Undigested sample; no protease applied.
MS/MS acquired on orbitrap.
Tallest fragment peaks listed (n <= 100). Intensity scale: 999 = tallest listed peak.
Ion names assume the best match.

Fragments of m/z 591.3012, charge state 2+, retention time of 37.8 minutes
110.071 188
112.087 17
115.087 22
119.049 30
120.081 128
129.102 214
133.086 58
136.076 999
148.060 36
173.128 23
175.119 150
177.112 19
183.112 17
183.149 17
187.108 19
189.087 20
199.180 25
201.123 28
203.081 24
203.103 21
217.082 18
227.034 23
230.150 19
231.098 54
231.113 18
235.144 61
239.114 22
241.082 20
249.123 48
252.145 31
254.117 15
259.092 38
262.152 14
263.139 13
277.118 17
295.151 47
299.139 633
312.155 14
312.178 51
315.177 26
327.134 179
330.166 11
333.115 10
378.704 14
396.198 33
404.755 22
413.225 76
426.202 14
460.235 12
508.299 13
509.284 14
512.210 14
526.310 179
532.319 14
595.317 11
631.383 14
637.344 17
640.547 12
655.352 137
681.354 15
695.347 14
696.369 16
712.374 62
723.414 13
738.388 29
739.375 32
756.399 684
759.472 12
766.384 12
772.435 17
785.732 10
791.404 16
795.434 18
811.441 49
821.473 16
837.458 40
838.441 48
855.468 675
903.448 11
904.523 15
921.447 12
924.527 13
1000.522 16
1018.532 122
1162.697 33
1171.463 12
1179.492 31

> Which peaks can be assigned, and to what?
y1 +R 175.12
y2 +H 312.18
y3 +T 413.23
y4 +L 526.31
y5 +E 655.35
y6 +T 756.40
y6++ 378.70
y7 +V 855.47
y8 +Y 1018.53
b2 +YY 327.13
b3 +V 426.20
y2-NH3 295.15
y3-NH3 396.20
y4-H2O 508.30
y4-NH3 509.28
y5-H2O 637.34
y6-H2O 738.39
y6-NH3 739.38
y7-H2O 837.46
y7-NH3 838.44
y8-H2O 1000.52
a2 299.14
internal VT-CO 173.13
internal VT-H2O 183.11
internal VT 201.12
internal TE-CO 203.10
internal TE 231.10
internal YV-CO 235.14
internal TH 239.11
internal YV 263.14
internal VTE-H2O 312.16
internal VTE 330.17
imm H 110.07
imm R-NH3 112.09
imm Y 136.08

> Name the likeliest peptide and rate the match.
1. YYVTELTHR: confident

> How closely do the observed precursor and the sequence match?
The calculated m/z comes out at 591.3011, for an error of +0.1 ppm.

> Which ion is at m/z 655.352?
The peak at m/z 655.352 is the ion y5, which here means the last 5 residues (ELTHR), charge 1+.

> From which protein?
Guanylate-binding protein 1 (GBP1, P32455), residues 143 to 151; it is shared, with other genes numbering 1.